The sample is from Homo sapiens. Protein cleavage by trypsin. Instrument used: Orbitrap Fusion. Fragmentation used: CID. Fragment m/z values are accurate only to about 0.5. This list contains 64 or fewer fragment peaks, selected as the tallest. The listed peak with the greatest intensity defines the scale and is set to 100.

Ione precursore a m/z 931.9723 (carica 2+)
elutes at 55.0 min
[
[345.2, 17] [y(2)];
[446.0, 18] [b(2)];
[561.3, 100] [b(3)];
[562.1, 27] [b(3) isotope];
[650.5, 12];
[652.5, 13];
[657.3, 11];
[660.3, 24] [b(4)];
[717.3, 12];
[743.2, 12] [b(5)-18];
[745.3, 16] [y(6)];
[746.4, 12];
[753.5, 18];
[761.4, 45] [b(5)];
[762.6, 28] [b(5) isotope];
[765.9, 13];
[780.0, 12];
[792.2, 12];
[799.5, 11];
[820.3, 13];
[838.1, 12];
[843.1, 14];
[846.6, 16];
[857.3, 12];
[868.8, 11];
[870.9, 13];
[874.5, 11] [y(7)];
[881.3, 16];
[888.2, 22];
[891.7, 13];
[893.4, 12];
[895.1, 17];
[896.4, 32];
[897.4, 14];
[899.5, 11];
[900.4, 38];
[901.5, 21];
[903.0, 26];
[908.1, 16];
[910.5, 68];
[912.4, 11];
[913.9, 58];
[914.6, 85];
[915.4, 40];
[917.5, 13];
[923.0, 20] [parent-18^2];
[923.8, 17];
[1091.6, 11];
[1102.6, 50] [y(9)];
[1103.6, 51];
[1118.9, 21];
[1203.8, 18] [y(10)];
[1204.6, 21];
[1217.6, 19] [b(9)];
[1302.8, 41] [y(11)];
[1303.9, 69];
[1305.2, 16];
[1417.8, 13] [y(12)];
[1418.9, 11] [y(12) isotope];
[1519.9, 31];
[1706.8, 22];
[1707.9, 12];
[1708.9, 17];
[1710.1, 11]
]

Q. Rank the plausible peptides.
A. [TMT6plex]-SEDVTPMEVTAEK[Acetyl]R
Confidence: very strong, 99%

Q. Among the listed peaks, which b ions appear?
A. b2, b3, b4, b5 and b9.

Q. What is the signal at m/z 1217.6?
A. Peak m/z 1217.6 -> b(9): the first 9 residues (SEDVTPMEV), charge 1+.

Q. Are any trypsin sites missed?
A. It has none.

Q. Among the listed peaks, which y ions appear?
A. y2, y6, y7, y9, y10, y11 and y12.